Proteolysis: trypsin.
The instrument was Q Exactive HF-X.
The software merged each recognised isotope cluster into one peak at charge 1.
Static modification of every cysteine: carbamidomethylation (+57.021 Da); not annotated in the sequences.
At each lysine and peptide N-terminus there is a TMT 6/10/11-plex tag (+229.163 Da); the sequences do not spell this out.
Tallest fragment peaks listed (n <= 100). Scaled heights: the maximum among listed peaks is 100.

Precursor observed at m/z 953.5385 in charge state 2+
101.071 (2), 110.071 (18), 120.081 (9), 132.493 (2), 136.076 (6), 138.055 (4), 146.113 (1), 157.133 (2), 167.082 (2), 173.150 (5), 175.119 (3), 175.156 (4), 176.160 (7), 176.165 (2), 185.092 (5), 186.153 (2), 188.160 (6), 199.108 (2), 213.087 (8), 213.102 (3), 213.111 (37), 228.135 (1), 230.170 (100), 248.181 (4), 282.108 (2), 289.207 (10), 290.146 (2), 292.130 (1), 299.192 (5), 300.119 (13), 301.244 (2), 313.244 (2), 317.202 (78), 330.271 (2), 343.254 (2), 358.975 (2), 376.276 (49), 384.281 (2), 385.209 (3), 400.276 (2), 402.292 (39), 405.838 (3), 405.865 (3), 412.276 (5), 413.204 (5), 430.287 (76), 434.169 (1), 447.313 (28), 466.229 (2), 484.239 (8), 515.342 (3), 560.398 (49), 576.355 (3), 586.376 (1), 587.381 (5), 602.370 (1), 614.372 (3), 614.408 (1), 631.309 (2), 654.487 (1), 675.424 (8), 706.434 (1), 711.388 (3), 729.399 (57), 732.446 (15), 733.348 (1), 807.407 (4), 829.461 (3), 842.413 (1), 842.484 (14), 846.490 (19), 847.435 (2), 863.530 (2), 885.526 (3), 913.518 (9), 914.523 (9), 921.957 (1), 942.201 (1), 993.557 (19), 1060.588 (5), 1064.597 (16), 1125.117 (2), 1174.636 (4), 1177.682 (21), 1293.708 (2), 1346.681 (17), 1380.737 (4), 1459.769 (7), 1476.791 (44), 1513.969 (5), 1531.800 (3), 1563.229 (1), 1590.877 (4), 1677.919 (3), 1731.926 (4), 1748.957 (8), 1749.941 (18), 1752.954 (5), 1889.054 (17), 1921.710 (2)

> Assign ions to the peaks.
* 120.08 = imm(F)
* 167.08 = internal-PS-H2O
* 185.09 = internal-PS
* 230.17 = whole tag
* 282.11 = internal-PSD-H2O
* 289.21 = a1
* 300.12 = internal-PSD
* 317.20 = b1
* 376.28 = y1
* 402.29 = a2
* 412.28 = b2-H2O
* 413.20 = internal-LPSD
* 430.29 = b2
* 434.17 = internal-FNGD
* 447.31 = y2
* 484.24 = internal-PSDLA
* 560.40 = y3
* 586.38 = a4
* 614.37 = b4
* 631.31 = internal-PSDLAF
* 675.42 = y4
* 711.39 = b5-H2O
* 729.40 = b5
* 732.45 = y5
* 829.46 = y6-NH3
* 842.48 = b6
* 846.49 = y6
* 885.53 = a7
* 913.52 = b7
* 914.52 = b7 isotope
* 993.56 = y7
* 1060.59 = b8
* 1064.60 = y8
* 1174.64 = b9
* 1177.68 = y9
* 1346.68 = b11
* 1459.77 = b12
* 1476.79 = y12

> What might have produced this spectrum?
SLPSDLAFNGDLAK (confident)

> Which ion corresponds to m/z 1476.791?
The ion at m/z 1476.791 is y12, corresponding to the last 12 residues (PSDLAFNGDLAK), charge 1+.

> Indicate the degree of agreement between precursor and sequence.
Expected m/z 953.5379; deviation +0.6 ppm.

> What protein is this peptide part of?
182 kDa tankyrase-1-binding protein (TNKS1BP1, Q9C0C2), residues 244 to 257.

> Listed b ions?
b1, b2, b4, b5, b6, b7, b8, b9, b11 and b12.